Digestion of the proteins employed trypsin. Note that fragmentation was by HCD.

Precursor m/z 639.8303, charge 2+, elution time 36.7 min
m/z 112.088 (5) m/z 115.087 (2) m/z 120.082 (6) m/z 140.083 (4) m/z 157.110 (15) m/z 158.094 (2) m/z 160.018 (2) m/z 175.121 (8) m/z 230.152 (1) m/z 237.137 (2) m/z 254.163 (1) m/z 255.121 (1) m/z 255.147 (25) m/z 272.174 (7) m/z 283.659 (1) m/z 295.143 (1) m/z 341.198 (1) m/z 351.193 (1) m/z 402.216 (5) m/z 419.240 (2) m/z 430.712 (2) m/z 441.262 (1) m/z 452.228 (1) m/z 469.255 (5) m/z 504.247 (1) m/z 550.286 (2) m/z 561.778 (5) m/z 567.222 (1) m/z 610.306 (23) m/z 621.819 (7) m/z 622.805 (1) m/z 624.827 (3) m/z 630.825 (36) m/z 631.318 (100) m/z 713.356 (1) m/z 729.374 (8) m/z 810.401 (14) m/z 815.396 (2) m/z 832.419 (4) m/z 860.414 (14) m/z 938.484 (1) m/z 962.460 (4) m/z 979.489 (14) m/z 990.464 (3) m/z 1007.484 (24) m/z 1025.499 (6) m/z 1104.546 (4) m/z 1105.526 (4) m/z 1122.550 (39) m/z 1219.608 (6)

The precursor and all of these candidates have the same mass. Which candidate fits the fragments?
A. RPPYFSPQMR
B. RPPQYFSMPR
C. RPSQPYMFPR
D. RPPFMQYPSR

Best fit: C

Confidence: confident, 99%
Fragment annotation:
| m/z | ion |
|---|---|
| 631.318 | precursor-NH3++ |
| 1122.550 | y(9) |
| 630.825 | precursor-H2O++ |
| 255.147 | y(2)-NH3 |
| 1007.484 | b(8) |
| 157.110 | y(1)-H2O |
| 860.414 | b(7) |
| 810.401 | y(6) |
| 979.489 | a(8) |
| 729.374 | b(6) |
| 175.121 | y(1) |
| 272.174 | y(2) |
| 120.082 | immonium F |
| 1025.499 | y(8) |
| 112.088 | immonium R-NH3 |
| 469.255 | b(4) |
| 402.216 | y(3)-NH3 |
| 561.778 | y(9)++ |
| 1105.526 | y(9)-NH3 |
| 1104.546 | b(9) |
| 832.419 | a(7) |
| 990.464 | b(8)-NH3 |
| 430.712 | b(7)++ |
| 550.286 | y(4) |
| 419.240 | y(3) |
| 158.094 | y(1)-NH3 |
| 237.137 | b(2)-NH3 |
| 254.163 | b(2) |
| 452.228 | b(4)-NH3 |
| 713.356 | y(5) |
| 283.659 | b(5)++ |
| 504.247 | b(8)++ |
| 341.198 | b(3) |
| 441.262 | a(4) |